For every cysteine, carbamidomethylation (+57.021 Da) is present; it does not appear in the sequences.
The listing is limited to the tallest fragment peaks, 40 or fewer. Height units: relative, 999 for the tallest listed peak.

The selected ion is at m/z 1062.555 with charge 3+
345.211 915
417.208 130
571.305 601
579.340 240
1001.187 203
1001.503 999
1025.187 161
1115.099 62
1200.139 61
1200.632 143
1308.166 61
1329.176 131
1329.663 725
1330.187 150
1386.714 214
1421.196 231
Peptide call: IASAADEEGLKDLQVEMIDRFGLLPEPTK
Reliability: very likely, 90%
Not ruled out: none in contention
Modifications: none; Matched intensity: 53%; Backbone bonds with an ion: 7 of 28; Protein's organism: Pseudomonas putida
Fragment assignments: 345.21 y(3), 571.31 y(5), 579.34 y(10)++, 1115.10 y(19)++, 1200.14 y(21)++, 1200.63 y(21)++ M+1, 1308.17 b(24)++, 1329.18 y(23)++, 1386.71 y(24)++, 1421.20 b(26)++

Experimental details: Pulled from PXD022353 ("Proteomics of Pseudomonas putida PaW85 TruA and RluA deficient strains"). The specimen is from Pseudomonas putida KT2440. Sample details: strain: PaW85 (KT2440 isogenic); material: whole cells; genotype: truA deletion; medium: M9 glucose + casamino acids; time: mid-log phase. The digesting enzyme was trypsin. Instrument: LTQ Orbitrap XL.